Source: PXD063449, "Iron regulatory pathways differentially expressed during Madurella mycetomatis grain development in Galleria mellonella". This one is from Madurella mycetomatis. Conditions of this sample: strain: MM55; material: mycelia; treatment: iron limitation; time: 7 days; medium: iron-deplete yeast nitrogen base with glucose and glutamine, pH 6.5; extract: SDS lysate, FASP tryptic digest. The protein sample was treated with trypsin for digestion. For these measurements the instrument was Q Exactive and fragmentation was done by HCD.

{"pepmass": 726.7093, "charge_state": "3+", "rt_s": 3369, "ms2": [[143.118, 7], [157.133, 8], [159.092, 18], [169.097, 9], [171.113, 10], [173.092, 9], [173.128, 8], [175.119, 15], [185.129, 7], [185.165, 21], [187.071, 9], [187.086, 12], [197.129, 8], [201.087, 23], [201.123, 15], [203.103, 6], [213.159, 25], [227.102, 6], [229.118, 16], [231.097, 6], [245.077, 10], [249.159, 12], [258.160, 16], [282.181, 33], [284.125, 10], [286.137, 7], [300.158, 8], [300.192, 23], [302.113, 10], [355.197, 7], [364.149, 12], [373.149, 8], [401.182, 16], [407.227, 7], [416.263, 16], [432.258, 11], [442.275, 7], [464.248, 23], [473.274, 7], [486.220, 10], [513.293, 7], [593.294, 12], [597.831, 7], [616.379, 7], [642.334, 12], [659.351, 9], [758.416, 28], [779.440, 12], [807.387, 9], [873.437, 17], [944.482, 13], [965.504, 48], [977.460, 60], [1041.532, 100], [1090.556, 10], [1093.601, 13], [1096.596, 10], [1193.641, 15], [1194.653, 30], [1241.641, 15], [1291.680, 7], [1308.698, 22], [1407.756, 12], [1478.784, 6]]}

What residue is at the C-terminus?
It is arginine (R).

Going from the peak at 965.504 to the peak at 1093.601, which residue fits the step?
Difference 128.097, in line with lysine (K) (residue mass 128.095).

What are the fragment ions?
y1	175.12
y4	432.26
y6	616.38
y7	779.44
y9	965.50
y10	1093.60
y11	1194.65
y11^2	597.83
y12	1308.70
y13	1407.76
y14	1478.78
b3	401.18
y12-17	1291.68
a2	258.16
int(DAV)	286.14
int(AVE)	300.16
int(EYA)	364.15
int(WDA)	373.15
Imm-W	159.09

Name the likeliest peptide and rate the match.
VWDAVEAVNTKGEYAIISGR
Probability: 99%
Probably mixed in: VLSLPADVQDQLR [z=2] - b2 213.16, b3 300.19, y3 416.26, y5 659.35, y6 758.42, y7 873.44, y8 944.48, y9 1041.53, y11 1241.64